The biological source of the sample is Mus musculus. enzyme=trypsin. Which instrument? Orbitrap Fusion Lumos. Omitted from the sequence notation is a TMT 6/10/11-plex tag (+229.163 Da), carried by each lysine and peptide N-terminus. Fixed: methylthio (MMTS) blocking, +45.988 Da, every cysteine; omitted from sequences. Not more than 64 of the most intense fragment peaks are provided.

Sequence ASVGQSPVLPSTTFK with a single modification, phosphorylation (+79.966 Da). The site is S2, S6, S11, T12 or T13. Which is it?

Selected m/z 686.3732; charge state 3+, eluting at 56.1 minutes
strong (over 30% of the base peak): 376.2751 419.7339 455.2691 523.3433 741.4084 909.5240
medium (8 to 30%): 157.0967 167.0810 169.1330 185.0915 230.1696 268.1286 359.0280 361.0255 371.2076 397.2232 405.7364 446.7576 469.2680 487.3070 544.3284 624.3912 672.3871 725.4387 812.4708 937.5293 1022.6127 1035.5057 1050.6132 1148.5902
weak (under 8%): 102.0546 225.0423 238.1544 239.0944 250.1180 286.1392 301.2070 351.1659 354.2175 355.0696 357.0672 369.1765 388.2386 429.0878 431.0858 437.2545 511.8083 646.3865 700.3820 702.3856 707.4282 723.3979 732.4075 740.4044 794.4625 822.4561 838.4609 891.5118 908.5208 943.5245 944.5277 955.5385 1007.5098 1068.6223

The ions b3 at 487.3070, b4 at 544.3284 and b5 at 672.3871 fit S6 and not S2. Looking at y6^2 at 455.2691, y5 at 812.4708 and y6 at 909.5240, the match is with S6, not with S11. The fragment evidence, y6^2 at 455.2691, y5 at 812.4708 and y6 at 909.5240, agrees with S6 but not with T12. Localized to S6: ASVGQS[Phospho]PVLPSTTFK.

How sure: 99%
Peaks accounted for: {"157.0967": "internal VG", "167.0810": "internal PS-H2O", "185.0915": "internal PS", "230.1696": "intact tag", "268.1286": "internal PST-H2O", "286.1392": "internal PST", "301.2070": "b1", "354.2175": "y4-H2O^2", "376.2751": "y1", "388.2386": "b2", "455.2691": "y6^2", "487.3070": "b3", "511.8083": "y7^2", "523.3433": "y2", "544.3284": "b4", "624.3912": "y3", "672.3871": "b5", "707.4282": "y4-H2O", "725.4387": "y4", "741.4084": "b6-H3PO4", "794.4625": "y5-H2O", "812.4708": "y5", "838.4609": "b7-H3PO4", "891.5118": "y6-H2O", "909.5240": "y6", "937.5293": "b8-H3PO4", "1007.5098": "a8", "1022.6127": "y7", "1035.5057": "b8", "1050.6132": "b9-H3PO4", "1148.5902": "b9"}